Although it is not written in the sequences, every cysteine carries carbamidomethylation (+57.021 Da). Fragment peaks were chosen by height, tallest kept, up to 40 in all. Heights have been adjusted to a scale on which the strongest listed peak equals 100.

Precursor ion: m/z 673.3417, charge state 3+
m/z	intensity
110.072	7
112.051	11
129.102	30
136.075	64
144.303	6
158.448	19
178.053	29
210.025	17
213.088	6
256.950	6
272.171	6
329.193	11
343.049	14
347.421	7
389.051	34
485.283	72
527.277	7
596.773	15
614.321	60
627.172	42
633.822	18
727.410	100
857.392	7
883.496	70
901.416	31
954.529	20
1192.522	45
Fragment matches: 136.075 = imm. Y | 272.171 = y2 | 329.193 = y3 | 485.283 = y5 | 596.773 = b11^2 | 614.321 = y6 | 727.410 = y7 | 883.496 = y9 | 901.416 = b8 | 954.529 = y10 | 1192.522 = b11
First choice: SNLDRSPMYAGVIEGVGPR
Chance of being right: 99%
Formula: C86H140N26O28S
Calculated mass: 2017.0051 Da
Explained intensity: 66%
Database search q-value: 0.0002
Protein: tRNA uridine 5-carboxymethylaminomethyl modification enzyme MnmG (mnmG, Q8XAY0)
Organism: Escherichia coli
Observed mass: 2017.003 Da
Order taken from the database: S1-M8, G15-V16, P18-R19

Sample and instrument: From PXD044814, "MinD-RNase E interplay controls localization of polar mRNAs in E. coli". Species sampled: Escherichia coli. The sample: strain: chi1488 (minicell-producing); material: minicells (cell poles); extract: anti-GFP pull-down of MS2-GFP-bound RNA, on-bead tryptic digest. The proteins underwent trypsin digestion. Recorded on Q Exactive Plus. The peak lists were processed by MaxQuant, which moves fragments of known charge to their 1+ m/z.